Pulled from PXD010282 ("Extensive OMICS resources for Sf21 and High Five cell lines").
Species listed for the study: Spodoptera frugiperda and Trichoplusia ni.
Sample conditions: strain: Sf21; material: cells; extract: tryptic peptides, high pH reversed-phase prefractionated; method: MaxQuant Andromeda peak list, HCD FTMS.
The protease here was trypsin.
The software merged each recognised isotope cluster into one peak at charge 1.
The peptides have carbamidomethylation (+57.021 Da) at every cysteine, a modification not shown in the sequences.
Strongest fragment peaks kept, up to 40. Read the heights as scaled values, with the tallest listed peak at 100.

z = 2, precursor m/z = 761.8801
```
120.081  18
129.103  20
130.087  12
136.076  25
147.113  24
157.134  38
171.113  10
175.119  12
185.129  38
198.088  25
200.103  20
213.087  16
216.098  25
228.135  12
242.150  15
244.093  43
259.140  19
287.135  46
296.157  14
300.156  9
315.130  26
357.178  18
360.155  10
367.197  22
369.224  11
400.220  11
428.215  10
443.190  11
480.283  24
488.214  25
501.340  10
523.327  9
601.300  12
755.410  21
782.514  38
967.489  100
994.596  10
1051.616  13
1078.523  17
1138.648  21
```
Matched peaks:
120.081,imm. F
129.103,y1-H2O
130.087,y1-NH3
136.076,imm. Y
147.113,y1
157.134,a2
171.113,int LG
185.129,b2
200.103,int AQ
213.087,int PD
242.150,b3
244.093,int AGD
315.130,int DAQ
357.178,b4
360.155,int PDF
367.197,y3
400.220,a5
428.215,b5
480.283,y4
488.214,int QPDF
601.300,int PDFQL
755.410,y6
967.489,y8
1078.523,y9-NH3
Putative IDs:
* LAGDAQPDFQLGYK (0.99)
Modifications: none
Calculated mass: 1521.7464 Da
Explained intensity: 67%
Source protein: SFRICE_022343 (SFRICE_022343, A0A2H1WWD0)
Species: Spodoptera frugiperda
Residues the ladder does not order: L1-A2, P7-D8, F9-Q10, G12-Y13